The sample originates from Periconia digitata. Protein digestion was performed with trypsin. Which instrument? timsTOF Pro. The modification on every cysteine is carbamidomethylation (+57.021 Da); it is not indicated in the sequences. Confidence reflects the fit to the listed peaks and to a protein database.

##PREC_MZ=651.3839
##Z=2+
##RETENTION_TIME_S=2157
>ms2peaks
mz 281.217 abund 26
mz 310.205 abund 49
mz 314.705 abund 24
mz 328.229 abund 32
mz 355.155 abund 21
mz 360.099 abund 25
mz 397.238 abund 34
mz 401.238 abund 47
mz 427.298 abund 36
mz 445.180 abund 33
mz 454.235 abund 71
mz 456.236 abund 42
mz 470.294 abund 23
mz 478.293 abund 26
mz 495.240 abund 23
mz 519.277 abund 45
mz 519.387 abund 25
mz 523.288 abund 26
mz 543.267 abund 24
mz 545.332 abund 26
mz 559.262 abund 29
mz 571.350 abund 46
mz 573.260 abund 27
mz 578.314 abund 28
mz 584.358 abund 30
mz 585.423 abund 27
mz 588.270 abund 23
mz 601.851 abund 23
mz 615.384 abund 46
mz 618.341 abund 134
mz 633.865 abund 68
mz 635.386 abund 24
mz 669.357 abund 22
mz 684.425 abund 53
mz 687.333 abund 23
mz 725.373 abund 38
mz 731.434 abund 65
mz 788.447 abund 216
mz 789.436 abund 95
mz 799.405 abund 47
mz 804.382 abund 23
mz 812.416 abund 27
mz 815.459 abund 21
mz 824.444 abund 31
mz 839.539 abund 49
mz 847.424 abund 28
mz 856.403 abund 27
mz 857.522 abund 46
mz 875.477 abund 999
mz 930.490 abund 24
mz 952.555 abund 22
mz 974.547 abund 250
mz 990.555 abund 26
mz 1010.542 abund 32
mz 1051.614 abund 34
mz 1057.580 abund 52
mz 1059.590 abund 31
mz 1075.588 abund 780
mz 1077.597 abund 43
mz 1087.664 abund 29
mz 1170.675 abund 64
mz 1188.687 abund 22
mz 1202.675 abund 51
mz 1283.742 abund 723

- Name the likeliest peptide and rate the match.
  #1 ILTVSGLVDAVSK	0.99

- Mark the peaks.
  b3	328.229
LTVS internal	401.238
b4	427.298
y5	519.277
b6	571.350
y6	618.341
b7	684.425
y7	731.434
y8	788.447
y9	875.477
y10	974.547
y11-H2O	1057.580
y11	1075.588
y12-H2O	1170.675
y12	1188.687

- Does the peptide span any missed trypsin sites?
  No missed sites.

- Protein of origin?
  K Homology domain-containing protein (PDIGIT_LOCUS12129, A0A9W4XY36), residues 176 to 188.